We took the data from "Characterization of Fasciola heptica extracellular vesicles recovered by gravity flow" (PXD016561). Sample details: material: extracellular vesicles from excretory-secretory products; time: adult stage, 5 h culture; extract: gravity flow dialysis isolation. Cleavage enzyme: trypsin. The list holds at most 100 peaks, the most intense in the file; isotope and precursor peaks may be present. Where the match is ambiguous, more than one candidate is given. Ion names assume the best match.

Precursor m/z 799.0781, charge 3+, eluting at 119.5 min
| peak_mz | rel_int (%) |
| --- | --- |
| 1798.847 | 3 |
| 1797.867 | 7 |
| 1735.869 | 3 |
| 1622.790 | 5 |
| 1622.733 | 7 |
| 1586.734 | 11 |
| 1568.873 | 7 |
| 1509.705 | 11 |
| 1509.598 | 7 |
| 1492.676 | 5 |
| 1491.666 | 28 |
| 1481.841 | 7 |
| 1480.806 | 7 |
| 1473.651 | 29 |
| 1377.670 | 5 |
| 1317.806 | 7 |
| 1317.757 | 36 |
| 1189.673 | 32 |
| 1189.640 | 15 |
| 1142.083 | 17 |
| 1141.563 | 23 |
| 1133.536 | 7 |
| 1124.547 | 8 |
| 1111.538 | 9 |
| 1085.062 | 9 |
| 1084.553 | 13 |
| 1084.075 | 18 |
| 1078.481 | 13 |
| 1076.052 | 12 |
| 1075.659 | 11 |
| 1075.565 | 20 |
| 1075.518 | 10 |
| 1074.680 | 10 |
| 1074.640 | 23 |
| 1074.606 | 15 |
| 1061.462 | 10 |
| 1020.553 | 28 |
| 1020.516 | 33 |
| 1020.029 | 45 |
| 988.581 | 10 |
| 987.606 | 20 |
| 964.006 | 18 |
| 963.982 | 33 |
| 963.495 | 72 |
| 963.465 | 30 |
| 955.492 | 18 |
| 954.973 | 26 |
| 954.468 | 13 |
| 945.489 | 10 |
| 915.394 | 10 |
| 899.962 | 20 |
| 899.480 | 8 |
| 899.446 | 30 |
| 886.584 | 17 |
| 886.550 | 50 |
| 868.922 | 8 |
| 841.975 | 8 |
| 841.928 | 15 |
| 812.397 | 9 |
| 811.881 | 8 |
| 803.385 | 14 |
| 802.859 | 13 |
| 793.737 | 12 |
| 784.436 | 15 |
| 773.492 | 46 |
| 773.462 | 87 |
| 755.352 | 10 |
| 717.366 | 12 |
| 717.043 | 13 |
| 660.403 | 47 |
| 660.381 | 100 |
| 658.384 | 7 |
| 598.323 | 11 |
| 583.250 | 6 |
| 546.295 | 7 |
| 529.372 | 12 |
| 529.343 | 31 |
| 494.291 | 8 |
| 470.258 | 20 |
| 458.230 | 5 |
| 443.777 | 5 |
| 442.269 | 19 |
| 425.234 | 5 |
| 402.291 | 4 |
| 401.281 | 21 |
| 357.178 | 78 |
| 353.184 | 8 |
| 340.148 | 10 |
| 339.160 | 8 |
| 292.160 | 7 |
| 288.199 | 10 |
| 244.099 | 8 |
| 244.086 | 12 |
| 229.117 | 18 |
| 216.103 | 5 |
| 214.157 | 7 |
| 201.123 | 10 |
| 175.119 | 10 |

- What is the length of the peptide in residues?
  The peptide is 20 residues long.

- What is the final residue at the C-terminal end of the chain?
  Arginine (R).

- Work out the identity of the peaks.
  175.119 -> y(1); 288.199 -> y(2); 401.281 -> y(3); 529.343 -> y(4); 660.381 -> y(5); 773.462 -> y(6); 886.550 -> y(7); 443.777 -> y(7)++; 987.606 -> y(8); 1074.640 -> y(9); 1189.673 -> y(10); 1317.757 -> y(11); 1480.806 -> y(12); 784.436 -> y(13)++; 841.928 -> y(14)++; 1797.867 -> y(15); 899.446 -> y(15)++; 963.495 -> y(16)++; 1020.029 -> y(17)++; 1084.075 -> y(18)++; 1141.563 -> y(19)++; 229.117 -> b(2); 357.178 -> b(3); 470.258 -> b(4); 598.323 -> b(5); 915.394 -> b(8); 1078.481 -> b(9); 755.352 -> b(13)++; 1622.733 -> b(14); 811.881 -> b(14)++; 1735.869 -> b(15); 954.468 -> y(16)-H2O++; 954.973 -> y(16)-NH3++; 339.160 -> b(3)-H2O; 340.148 -> b(3)-NH3; 1061.462 -> b(9)-NH3; 1491.666 -> b(13)-H2O; 802.859 -> b(14)-H2O++; 201.123 -> a(2); 442.269 -> a(4); 1492.676 -> b(13)-H2O iso1

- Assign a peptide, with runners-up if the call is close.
  LDQIQDDSYKDSTLIMQLLR
Match confidence: firm